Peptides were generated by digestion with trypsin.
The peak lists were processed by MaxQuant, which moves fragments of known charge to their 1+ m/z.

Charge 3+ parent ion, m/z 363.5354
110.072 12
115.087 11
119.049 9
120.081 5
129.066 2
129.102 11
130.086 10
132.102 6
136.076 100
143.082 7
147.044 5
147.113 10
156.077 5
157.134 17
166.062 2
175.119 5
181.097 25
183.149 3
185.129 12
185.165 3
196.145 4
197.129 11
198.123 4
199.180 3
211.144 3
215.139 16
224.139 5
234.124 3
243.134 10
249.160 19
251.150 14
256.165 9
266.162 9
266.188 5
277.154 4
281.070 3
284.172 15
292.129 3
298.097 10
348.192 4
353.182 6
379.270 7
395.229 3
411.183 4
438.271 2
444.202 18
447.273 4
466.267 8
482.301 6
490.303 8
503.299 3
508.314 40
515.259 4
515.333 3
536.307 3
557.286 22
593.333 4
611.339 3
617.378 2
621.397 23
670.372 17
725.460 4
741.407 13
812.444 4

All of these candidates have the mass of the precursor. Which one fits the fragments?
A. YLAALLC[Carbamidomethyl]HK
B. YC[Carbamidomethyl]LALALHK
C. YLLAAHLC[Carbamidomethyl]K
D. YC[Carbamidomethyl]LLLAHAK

A, sequence YLAALLC[Carbamidomethyl]HK. Matched b and y ions: 9 for A, 2 for B, 4 for C and 1 for D.

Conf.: near certain
What each peak is:
| m/z | ion |
|---|---|
| 147.113 | y1 |
| 284.172 | y2 |
| 444.202 | y3 |
| 557.286 | y4 |
| 670.372 | y5 |
| 741.407 | y6 |
| 812.444 | y7 |
| 277.154 | b2 |
| 348.192 | b3 |
| 129.102 | y1-H2O |
| 130.086 | y1-NH3 |
| 266.162 | y2-H2O |
| 249.160 | a2 |
| 256.165 | internal LAA |
| 411.183 | internal LC[Carbamidomethyl]H |
| 110.072 | H immonium |
| 136.076 | Y immonium |